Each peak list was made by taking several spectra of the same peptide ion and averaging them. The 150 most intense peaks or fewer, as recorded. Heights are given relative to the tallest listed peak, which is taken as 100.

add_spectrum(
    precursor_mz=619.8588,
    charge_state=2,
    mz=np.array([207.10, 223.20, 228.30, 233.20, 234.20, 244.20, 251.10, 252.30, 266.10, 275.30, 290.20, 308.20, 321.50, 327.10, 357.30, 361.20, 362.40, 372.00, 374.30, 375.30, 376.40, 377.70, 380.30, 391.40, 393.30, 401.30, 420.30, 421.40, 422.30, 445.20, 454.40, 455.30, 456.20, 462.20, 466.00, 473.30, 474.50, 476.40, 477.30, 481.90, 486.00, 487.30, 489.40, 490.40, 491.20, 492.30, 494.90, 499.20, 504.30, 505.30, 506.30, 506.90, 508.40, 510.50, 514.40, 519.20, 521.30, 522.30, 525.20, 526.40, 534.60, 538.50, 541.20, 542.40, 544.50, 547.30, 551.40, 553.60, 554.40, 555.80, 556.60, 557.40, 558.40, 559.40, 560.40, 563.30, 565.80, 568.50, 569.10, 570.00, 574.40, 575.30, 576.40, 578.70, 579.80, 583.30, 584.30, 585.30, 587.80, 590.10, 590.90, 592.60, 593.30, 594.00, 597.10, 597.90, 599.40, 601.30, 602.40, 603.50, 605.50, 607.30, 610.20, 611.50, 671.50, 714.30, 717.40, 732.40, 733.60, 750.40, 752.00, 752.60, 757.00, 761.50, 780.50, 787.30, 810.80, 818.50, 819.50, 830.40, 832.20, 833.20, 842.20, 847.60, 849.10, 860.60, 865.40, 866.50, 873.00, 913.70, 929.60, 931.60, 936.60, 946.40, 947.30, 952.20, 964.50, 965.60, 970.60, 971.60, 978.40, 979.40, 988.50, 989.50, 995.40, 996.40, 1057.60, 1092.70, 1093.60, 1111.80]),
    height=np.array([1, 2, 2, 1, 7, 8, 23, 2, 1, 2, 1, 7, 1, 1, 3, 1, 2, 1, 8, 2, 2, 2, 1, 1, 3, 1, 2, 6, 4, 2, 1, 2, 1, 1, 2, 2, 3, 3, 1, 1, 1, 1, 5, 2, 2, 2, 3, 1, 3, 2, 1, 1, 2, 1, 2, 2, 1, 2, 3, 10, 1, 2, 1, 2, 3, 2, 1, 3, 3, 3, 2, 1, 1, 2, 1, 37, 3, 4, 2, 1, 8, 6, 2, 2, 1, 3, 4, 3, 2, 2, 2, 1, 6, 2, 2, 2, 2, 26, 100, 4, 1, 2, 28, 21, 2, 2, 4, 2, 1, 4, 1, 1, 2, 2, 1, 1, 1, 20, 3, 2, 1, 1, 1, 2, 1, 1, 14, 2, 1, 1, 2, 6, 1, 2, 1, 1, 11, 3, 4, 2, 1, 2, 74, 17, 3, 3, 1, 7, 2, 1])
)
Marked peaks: [(374.30, "y3 +VKK"), (489.40, "y4 +D"), (717.40, "y6 +VE"), (818.50, "y7 +T"), (931.60, "y8 +I"), (988.50, "y9 +G"), (563.30, "y10(2+) +H"), (251.10, "b2 +IH"), (308.20, "b3 +G"), (421.40, "b4 +I"), (750.40, "b7 +TVE"), (865.40, "b8 +D"), (964.50, "b9 +V"), (1092.70, "b10 +K"), (357.30, "y3-NH3"), (601.30, "y5-NH3"), (970.60, "y9-H2O"), (504.30, "b5-H2O"), (223.20, "a2"), (393.30, "a4"), (375.30, "y3 M+1"), (490.40, "y4 M+1"), (819.50, "y7 M+1"), (866.50, "b8 M+1"), (965.60, "b9 M+1"), (971.60, "y9-H2O M+1"), (989.50, "y9 M+1"), (1093.60, "b10 M+1")]
Top candidate: IHGITVEDVKK (almost certain, 99%)
Modified residues: none; Chemical formula: C55H95N15O17; Calculated monoisotopic mass: 1237.7030 Da; Explained intensity: 44%; Cleavages seen: 9 of 10

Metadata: Species: Rattus norvegicus. Peptides were fragmented with CID. Fragment tolerance: 0.5 m/z.